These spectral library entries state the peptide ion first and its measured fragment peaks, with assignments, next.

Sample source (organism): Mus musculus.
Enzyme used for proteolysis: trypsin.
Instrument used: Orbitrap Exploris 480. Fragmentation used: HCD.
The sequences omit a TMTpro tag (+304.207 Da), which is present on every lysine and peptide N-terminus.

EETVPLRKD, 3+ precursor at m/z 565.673
110.072 13
183.150 10
230.171 24
302.834 4
305.215 8 intact tag
434.259 18 b1
458.284 8 y5-NH3^2
511.994 7
516.332 4 y6^2
563.302 18 b2
620.322 4
631.379 12 y8^2
646.340 11 b3-H2O
664.351 32 b3
678.322 9
705.425 11 y3-NH3
712.930 4
733.422 10
735.423 3 a4
745.407 4 b4-H2O
760.441 4
760.931 10
761.432 16
763.419 22 b4
766.939 7
767.438 19
767.937 35
769.441 60
769.942 75
770.444 100
777.468 4
782.402 7
783.939 4
818.509 4 y4-NH3
915.562 20 y5-NH3
932.591 16 y5
974.542 3
978.588 4
1107.627 4
1261.746 4 y8
1271.734 8
1293.703 4
1308.705 8
1309.710 8
1310.713 9
1355.701 7
1362.719 7
1363.720 8
1365.729 11
1367.734 14
1368.739 22
1372.726 21
1374.724 21
1376.730 12
1379.744 7
1380.746 43
1382.754 31
1384.762 51
1386.760 61
1408.740 9
1410.748 7
1412.756 10
1414.753 4
1415.756 9
Confidence: 0.95

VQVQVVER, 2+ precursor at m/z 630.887
101.072 5 imm(Q)
110.072 7
112.088 5 imm(R-NH3)
116.071 4
136.076 16
147.113 10
158.093 5 y1-NH3
175.120 40 y1
200.140 2
201.124 2
228.135 11
229.119 3
230.171 8
233.181 6
243.148 2
266.676 2
269.125 4
270.146 2
287.136 3 y2-NH3
302.821 3
305.215 11 intact tag
310.177 8
316.210 5
327.204 5 int. VQV
339.168 3
348.258 3
356.194 5 int. QVQ
376.289 4 a1
386.205 4 y3-NH3
388.290 4
403.231 5 y3
404.284 11 b1
418.300 4
420.243 9 y7-H2O^2
438.237 5
451.322 4
455.262 4 int. QVQV
502.300 6 y4
532.344 21 b2
533.329 3
541.348 3
602.350 4
603.352 4
620.360 10
698.404 2
729.428 5 y6
731.475 2 a4
734.447 2
759.472 16 b4
803.470 4
840.460 2 y7-NH3
857.488 10 y7
858.542 9 b5
950.522 3
956.555 4
1028.588 7
1081.612 2
1082.602 11
1085.609 7
1098.631 23
1099.629 79
1100.628 100
1127.624 5
1129.626 6
Confidence: 0.99

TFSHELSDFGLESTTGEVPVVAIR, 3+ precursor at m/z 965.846
110.072 62 imm(H)
120.081 13 imm(F)
169.098 10
175.120 33 y1
197.129 11 int. VP
215.140 10 int. EL-CO
230.171 18
233.181 10
243.135 9 int. EL
252.135 10
270.146 11
288.204 8 y2
305.215 20 intact tag
359.241 11 y3
367.235 11 int. PVVA
375.218 20
380.210 15 b4-H2O^2
388.288 10
389.216 41 b4^2
406.263 11 b1
439.740 19
451.321 46
453.236 9
453.737 100 b5^2
496.282 9
510.280 32 b6^2
544.791 16 b7-H2O^2
552.370 35
553.332 14 b2
553.796 15 b7^2
602.305 23 b8-H2O^2
611.310 79 b8^2
622.354 10 b3-H2O
623.408 25
640.365 44 b3
654.432 59 y6
670.847 15
684.845 15 b9^2
704.350 13 b10-H2O^2
713.355 58 b10^2
749.433 9 a4
752.451 21
753.501 32 y7
759.412 9 b4-H2O
769.898 9 b11^2
777.425 22 b4
788.190 12
788.441 17
805.950 15
806.202 19
834.419 15 b12^2
906.468 22 b5
939.566 50 y9
959.481 14
1040.614 46 y10
1050.585 12
1074.265 21
1107.286 12
1141.663 28 y11
1221.616 9 b8
1228.694 49 y12
1357.737 33 y13
1527.843 16 y15
1674.911 11 y16
Confidence: 0.99

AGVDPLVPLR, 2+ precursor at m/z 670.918
102.056 1
110.072 5
112.088 2 imm(R-NH3)
115.087 1
116.071 1
120.081 4
136.076 1
158.093 2 y1-NH3
175.120 18 y1
183.150 6 int. PL-CO
211.145 8 int. PL
228.171 2
230.171 4
233.181 1
253.094 1
262.152 2
271.177 2 y2-NH3
305.215 4 intact tag
310.213 2 int. PLV
325.224 2
348.257 2 a1
368.230 16 y3-NH3
372.715 2
376.252 4 b1
380.228 2
385.257 10 y3
401.288 1
418.299 2
433.274 3 b2
451.321 2
467.299 2 y4-NH3
475.323 1
484.325 2 y4
504.348 1 a3
532.343 3 b3
565.369 1
646.368 1
647.371 25 b4
662.357 3
677.436 3 y6-NH3
694.464 100 y6
829.514 1 a6
857.508 4 b6
950.496 2
956.578 2 b7
965.582 1 y9
1111.665 1
1168.686 1
1179.694 4
1183.704 6
1185.710 6
Confidence: 0.99